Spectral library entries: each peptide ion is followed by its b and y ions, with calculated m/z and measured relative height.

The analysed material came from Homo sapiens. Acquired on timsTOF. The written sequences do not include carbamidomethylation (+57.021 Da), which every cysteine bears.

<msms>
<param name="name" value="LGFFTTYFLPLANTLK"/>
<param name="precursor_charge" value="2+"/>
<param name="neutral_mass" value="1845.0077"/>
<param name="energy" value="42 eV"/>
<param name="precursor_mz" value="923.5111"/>
<mz>260.20 318.18 361.24 465.25 475.29 546.32 566.30 659.41 667.34 756.46 830.41 869.55 977.48 1016.61 1090.56 1179.68 1280.72 1300.70 1381.77 1528.84</mz>
<h>52 31 40 79 76 51 100 38 48 91 27 66 34 88 70 39 87 38 46 20</h>
<assignment>"y2+" "b3+" "y3+" "b4+" "y4+" "y5+" "b5+" "y6+" "b6+" "y7+" "b7+" "y8+" "b8+" "y9+" "b9+" "y10+" "y11+" "b11+" "y12+" "y13+"</assignment>
</msms>

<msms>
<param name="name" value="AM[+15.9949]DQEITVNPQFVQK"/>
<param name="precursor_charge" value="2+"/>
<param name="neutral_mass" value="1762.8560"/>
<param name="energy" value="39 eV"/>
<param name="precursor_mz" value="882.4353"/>
<mz>275.17 374.24 462.17 591.21 704.29 746.42 805.34 860.46 904.41 959.53 1018.45 1060.58 1115.50 1173.66 1243.56 1302.71 1489.70</mz>
<h>42 100 50 85 88 42 56 27 50 43 80 78 22 78 77 36 43</h>
<assignment>"y2+" "y3+" "b4+" "b5+" "b6+" "y6+" "b7+" "y7+" "b8+" "y8+" "b9+" "y9+" "b10+" "y10+" "b11+" "y11+" "b13+"</assignment>
</msms>

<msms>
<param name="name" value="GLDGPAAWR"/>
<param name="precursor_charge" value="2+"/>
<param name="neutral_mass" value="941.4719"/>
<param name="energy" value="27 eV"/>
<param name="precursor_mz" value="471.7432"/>
<mz>286.14 343.16 361.20 432.24 440.21 503.27 582.29 600.33 657.35 768.37 772.37</mz>
<h>17 20 17 15 17 31 17 43 24 9 100</h>
<assignment>"b3+" "b4+" "y2+" "y3+" "b5+" "y4+" "b7+" "y5+" "y6+" "b8+" "y7+"</assignment>
</msms>

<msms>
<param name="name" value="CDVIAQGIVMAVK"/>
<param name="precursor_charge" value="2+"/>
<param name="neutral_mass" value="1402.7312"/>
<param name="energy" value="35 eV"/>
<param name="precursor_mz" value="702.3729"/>
<mz>246.18 276.06 317.22 375.13 448.26 488.22 547.33 559.25 660.41 687.31 717.43 744.33 845.49 857.42 916.53 956.49 1029.61 1128.68 1158.56</mz>
<h>40 43 24 41 54 23 100 41 14 16 53 22 25 13 67 10 16 17 17</h>
<assignment>"y2+" "b2+" "y3+" "b3+" "y4+" "b4+" "y5+" "b5+" "y6+" "b6+" "y7+" "b7+" "y8+" "b8+" "y9+" "b9+" "y10+" "y11+" "b11+"</assignment>
</msms>

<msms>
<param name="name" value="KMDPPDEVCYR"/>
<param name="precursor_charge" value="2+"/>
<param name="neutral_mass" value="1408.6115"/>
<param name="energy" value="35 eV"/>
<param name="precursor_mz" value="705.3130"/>
<mz>375.17 684.30 841.35 938.40 1035.46 1150.48 1281.52</mz>
<h>100 49 61 50 61 24 37</h>
<assignment>"b3+" "b6+" "y6+" "y7+" "y8+" "y9+" "y10+"</assignment>
</msms>